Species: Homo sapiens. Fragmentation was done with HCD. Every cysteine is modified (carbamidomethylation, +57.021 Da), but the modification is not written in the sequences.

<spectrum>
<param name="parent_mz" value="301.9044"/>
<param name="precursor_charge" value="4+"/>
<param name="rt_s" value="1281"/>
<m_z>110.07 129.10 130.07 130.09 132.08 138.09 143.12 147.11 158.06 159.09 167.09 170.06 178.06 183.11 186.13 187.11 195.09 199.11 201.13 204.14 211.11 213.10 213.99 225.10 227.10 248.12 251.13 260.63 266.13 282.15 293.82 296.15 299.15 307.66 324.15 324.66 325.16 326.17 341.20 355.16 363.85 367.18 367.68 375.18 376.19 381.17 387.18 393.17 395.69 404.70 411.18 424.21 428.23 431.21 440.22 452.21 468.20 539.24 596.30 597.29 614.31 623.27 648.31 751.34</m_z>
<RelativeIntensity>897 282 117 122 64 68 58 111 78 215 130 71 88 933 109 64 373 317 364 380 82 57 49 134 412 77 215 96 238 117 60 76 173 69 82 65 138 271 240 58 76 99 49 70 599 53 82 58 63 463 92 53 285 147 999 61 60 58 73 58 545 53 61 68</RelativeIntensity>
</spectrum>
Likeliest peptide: PEVAGHWSHGK [confident]
Chemical formula: C54H77N17O15
Calculated mass: 1203.5785 Da
Intensity explained: 73%
Bond coverage: 9 of 10
Source protein: Kelch domain-containing protein 9 (KLHDC9, Q8NEP7)
Location: 217-227
Species: Homo sapiens
Precursor neutral mass: 1203.588 Da
Residues whose order the peaks leave open: P1-E2
Peak labels: Imm-H at 110.07; y1-H2O at 129.10; y1-NH3 at 130.09; y1 at 147.11; Imm-W at 159.09; internal-GH-CO at 167.09; y2-H2O at 186.13; y2-NH3 at 187.11; internal-GH at 195.09; a2 at 199.11; y2 at 204.14; internal-SH at 225.10; b2 at 227.10; y6+++ at 251.13; internal-AGH at 266.13; y8+++ at 293.82; b6++ at 296.15; y5-NH3++ at 299.15; y5++ at 307.66; internal-HW at 324.15; b3 at 326.17; y3 at 341.20; y6-H2O++ at 367.18; y6-NH3++ at 367.68; y6++ at 376.19; internal-GHW at 381.17; y7-H2O++ at 395.69; y7++ at 404.70; internal-HWS at 411.18; y4 at 428.23; y8-H2O++ at 431.21; y8++ at 440.22; internal-AGHW at 452.21; internal-GHWS at 468.20; y5-H2O at 596.30; y5 at 614.31